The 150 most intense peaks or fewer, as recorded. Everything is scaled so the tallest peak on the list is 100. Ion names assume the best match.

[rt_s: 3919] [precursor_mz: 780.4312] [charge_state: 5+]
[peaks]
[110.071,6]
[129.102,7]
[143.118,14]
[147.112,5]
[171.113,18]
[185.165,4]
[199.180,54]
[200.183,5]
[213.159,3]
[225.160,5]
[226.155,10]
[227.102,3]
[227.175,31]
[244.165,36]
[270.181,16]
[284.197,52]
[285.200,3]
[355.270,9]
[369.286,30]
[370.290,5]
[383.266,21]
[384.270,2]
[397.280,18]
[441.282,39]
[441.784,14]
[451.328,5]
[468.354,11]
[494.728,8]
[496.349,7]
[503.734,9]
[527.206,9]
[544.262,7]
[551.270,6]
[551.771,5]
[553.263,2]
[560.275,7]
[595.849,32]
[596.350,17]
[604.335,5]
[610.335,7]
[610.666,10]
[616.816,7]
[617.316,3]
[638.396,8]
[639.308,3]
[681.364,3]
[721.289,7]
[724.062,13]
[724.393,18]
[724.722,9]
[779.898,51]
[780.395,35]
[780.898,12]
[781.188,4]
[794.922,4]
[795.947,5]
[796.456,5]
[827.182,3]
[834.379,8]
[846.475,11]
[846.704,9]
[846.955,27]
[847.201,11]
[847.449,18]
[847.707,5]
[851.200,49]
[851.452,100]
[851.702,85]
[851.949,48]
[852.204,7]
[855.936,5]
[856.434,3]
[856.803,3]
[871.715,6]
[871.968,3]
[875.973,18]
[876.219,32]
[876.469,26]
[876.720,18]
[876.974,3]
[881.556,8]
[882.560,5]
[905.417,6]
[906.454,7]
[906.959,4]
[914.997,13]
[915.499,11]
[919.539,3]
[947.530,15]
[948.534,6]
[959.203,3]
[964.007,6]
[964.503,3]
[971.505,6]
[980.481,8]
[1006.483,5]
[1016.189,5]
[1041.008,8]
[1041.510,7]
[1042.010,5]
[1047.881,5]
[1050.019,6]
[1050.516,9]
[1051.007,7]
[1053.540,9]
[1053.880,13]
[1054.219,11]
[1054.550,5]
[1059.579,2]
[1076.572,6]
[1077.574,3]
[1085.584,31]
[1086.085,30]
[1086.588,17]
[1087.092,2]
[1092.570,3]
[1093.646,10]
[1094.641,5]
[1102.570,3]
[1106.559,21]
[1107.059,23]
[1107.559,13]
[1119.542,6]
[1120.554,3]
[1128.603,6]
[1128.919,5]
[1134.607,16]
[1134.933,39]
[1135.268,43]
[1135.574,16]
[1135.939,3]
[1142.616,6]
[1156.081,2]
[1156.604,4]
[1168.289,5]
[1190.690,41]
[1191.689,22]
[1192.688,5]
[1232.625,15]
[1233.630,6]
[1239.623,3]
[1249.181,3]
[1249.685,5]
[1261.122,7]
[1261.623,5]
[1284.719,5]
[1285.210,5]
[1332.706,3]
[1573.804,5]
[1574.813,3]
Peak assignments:
mz,ion
147.112,y1
244.165,y2
881.556,y8
441.282,y8(2+)
1093.646,y10
1190.690,y11
595.849,y11(2+)
795.947,y15(2+)
846.475,y16(2+)
914.997,y17(2+)
610.335,y17(3+)
1085.584,y20(2+)
724.062,y20(3+)
1284.719,y24(2+)
856.803,y24(3+)
959.203,y27(3+)
1134.607,y32(3+)
227.175,b2
284.197,b3
397.280,b4
496.349,b5
129.102,y1-18
226.155,y2-18
1076.572,y20-18(2+)
199.180,a2
369.286,a4
468.354,a5
270.181,int(GIV)
383.266,int(LGIV)
527.206,int(PEAND)
110.071,immonium H
200.183,a2 13C
285.200,b3 13C
370.290,a4 13C
384.270,int(LGIV) 13C
441.784,y8(2+) 13C
596.350,y11(2+) 13C
610.666,y17(3+) 13C
724.393,y20(3+) 13C
724.722,y20(3+) 13C2
796.456,y15(2+) 13C
882.560,y8 13C
915.499,y17(2+) 13C
1086.085,y20(2+) 13C
1086.588,y20(2+) 13C2
1087.092,y20(2+) 13C3
1094.641,y10 13C
1134.933,y32(3+) 13C
1135.268,y32(3+) 13C2
1191.689,y11 13C
1192.688,y11 13C2
1285.210,y24(2+) 13C
Shortlist:
1. LLGIVPEANDGHLATLLPMLHTESALPPDGRPTLLPK isolated at M+1 (moderate, 70%)
2. LLGIVPEAN[Deamidated]DGHLATLLPMLHTESALPPDGRPTLLPK (very low, 20%)
The extra dalton could be deamidation or an isotope peak.
Measured neutral mass: 3897.120 Da (M+1 peak)

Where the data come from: Sample species: Homo sapiens. Digestion of the proteins employed trypsin. Fragmented by HCD.